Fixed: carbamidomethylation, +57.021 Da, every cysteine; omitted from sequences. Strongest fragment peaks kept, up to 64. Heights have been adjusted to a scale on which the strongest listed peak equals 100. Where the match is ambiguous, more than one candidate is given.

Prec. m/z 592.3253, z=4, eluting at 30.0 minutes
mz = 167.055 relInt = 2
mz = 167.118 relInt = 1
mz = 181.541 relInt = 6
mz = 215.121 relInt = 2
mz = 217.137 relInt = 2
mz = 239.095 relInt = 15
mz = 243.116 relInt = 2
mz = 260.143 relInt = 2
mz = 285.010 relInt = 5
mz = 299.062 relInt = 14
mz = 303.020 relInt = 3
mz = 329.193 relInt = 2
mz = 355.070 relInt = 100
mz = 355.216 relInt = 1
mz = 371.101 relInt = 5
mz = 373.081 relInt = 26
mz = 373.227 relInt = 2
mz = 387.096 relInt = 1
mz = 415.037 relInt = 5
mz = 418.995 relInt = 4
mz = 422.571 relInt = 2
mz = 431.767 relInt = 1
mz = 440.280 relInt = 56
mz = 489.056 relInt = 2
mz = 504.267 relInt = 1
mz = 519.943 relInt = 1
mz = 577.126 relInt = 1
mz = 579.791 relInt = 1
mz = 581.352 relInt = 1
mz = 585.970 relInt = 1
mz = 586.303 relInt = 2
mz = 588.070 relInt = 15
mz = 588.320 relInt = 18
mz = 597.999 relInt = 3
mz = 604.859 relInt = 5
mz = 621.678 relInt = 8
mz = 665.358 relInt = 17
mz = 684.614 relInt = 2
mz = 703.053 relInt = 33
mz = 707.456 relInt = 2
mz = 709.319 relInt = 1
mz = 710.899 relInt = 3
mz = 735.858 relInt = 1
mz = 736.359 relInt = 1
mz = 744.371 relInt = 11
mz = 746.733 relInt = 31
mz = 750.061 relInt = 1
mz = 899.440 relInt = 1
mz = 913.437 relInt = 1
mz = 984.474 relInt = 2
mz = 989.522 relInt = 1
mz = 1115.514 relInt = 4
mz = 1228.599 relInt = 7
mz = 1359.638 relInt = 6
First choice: KMIMATNRPDTLDPALLRPGR
Confidence: fairly confident, 90%
Modifications: none; Elemental formula: C101H176N32O29S2; Error: -0.1 ppm; Bond coverage: 9 of 20; Organism: Homo sapiens; Termini: one end was not made by the enzyme; Order taken from the database: T6-R8, P9-D10, T11-D13, P14-R18, P19-R21
Identified fragments: y(3) at 329.193, y(8) 2+ at 440.280, y(11) 2+ at 604.859, y(13) 2+ at 710.899, y(16) 3+ at 597.999, y(17) 3+ at 621.678, y(18) 3+ at 665.358, y(19) 3+ at 703.053, y(20) 3+ at 746.733, b(2) at 260.143, b(3) at 373.227, b(4) at 504.267, b(10) 2+ at 579.791, b(13) 2+ at 744.371, y(5)-NH3 at 581.352, y(8)-NH3 2+ at 431.767, b(2)-NH3 at 243.116, b(3)-H2O at 355.216, b(13)-NH3 2+ at 735.858, precursor-NH3 4+ at 588.070, precursor-NH3 4+ isotope at 588.320, b(13)-NH3 2+ isotope at 736.359

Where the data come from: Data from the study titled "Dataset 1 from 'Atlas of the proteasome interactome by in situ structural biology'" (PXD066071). The sample material stems from Homo sapiens. Conditions of this sample: treatment: in situ SDA crosslinking with UV; fraction: SEC fraction 8. Enzymatic digestion was performed using trypsin. Which instrument? Orbitrap Eclipse.